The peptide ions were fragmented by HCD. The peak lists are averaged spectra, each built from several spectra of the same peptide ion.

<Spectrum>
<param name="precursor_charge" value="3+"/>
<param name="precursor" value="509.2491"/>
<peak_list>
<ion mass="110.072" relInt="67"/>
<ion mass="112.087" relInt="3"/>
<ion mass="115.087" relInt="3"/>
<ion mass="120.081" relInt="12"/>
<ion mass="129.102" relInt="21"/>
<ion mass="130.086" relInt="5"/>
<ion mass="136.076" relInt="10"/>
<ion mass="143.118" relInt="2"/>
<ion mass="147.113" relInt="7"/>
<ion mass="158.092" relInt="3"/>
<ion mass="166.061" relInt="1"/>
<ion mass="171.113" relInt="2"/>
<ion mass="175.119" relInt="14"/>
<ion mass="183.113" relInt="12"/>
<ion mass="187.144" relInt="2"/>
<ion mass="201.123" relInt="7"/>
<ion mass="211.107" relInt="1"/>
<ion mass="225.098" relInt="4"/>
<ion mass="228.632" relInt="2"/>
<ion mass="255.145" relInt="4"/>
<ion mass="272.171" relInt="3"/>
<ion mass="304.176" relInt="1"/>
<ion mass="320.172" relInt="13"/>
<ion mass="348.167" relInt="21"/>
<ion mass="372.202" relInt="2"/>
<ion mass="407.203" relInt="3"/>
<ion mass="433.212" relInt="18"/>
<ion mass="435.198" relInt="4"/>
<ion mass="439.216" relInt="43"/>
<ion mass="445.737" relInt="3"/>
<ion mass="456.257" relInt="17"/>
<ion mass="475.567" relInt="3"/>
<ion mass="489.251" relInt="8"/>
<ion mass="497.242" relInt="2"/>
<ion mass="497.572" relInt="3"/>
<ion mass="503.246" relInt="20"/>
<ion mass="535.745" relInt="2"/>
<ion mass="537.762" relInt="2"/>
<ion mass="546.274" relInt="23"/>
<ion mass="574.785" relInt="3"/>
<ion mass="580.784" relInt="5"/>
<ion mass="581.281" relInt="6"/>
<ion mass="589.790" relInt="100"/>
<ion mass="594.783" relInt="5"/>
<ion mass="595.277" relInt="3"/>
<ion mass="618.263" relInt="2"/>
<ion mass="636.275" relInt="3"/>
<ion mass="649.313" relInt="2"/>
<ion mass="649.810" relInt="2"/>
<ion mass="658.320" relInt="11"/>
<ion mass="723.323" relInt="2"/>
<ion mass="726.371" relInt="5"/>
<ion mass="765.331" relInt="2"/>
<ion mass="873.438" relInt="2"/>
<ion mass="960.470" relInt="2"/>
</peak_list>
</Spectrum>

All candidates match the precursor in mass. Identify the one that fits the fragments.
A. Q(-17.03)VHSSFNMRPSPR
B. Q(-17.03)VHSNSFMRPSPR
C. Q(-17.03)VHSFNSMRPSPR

B

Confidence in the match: confident
Explained peaks:
y1: 175.119
y2: 272.171
y4: 456.257
y4^2+: 228.632
y6^2+: 372.202
y7^2+: 445.737
y8^2+: 489.251
y9^2+: 546.274
y10^2+: 589.790
y11^2+: 658.320
y11^3+: 439.216
b2: 211.107
b3: 348.167
b4: 435.198
b6: 636.275
b9^2+: 535.745
y1-NH3: 158.092
y2-NH3: 255.145
y6-NH3: 726.371
y7-NH3: 873.438
y8-NH3: 960.470
y9-NH3^2+: 537.762
y10-H2O^2+: 580.784
y10-NH3^2+: 581.281
y11-H2O^2+: 649.313
y11-NH3^2+: 649.810
b6-H2O: 618.263
b7-H2O: 765.331
a2: 183.113
a3: 320.172
a4: 407.203
precursor-H2O^3+: 503.246
HS internal: 225.098
imm H: 110.072
imm R-NH3: 112.087
imm F: 120.081